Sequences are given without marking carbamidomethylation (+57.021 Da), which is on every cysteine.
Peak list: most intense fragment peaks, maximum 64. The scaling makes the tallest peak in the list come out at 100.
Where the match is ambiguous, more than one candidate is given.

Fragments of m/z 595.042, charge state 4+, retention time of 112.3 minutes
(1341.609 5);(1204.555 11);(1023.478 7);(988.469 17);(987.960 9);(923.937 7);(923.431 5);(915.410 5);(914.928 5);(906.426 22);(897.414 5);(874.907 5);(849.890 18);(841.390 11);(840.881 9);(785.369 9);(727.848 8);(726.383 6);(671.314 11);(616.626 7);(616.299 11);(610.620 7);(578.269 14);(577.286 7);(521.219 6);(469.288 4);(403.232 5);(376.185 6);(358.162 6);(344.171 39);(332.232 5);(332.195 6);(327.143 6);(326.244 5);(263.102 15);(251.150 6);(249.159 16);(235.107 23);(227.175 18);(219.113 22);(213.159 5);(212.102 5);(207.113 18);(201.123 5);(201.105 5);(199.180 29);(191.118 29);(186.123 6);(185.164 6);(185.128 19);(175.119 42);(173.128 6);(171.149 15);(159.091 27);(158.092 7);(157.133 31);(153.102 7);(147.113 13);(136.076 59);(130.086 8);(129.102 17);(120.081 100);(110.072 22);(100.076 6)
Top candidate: LAFAYLEDLHSEFDEQHGKK
ID confidence: near certain
Modifications: none
Calculated monoisotopic mass: 2376.1386 Da
Explained intensity: 64%
Cleavages seen: 14 of 19
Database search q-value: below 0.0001
Source protein: Vesicle-trafficking protein SEC22b (Sec22b, O08547)
Protein positions: 83-102
Precursor neutral mass: 2376.139 Da
Order not shown by the fragments: L1-A2, S11-E12, F13-D14, E15-Q16, G18-K19
Labelled peaks: Imm-H 110.07, Imm-F 120.08, y1-H2O 129.10, y1-NH3 130.09, Imm-Y 136.08, y1 147.11, a2 157.13, b2 185.13, int. GK 186.12, int. AF-CO 191.12, int. AY-CO 207.11, int. AF 219.11, int. AY 235.11, int. LH 251.15, int. FD 263.10, b3 332.20, y3 332.23, int. LED 358.16, b4 403.23, y4 469.29, int. YLED 521.22, y11++ 671.31, y6 726.38, y12++ 727.85, y13++ 785.37, y14-H2O++ 840.88, y14-NH3++ 841.39, y14++ 849.89, y15-H2O++ 897.41, y15++ 906.43, y16++ 987.96, y8 988.47, b17++ 1023.48, y10 1204.56, y11 1341.61

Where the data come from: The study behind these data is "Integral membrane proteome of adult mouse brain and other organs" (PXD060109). Organism: Mus musculus. Experimental condition: genotype: wild type; material: intestine; extract: integral membrane fraction (carbonate-extracted); time: adult. Protease for the digest: trypsin.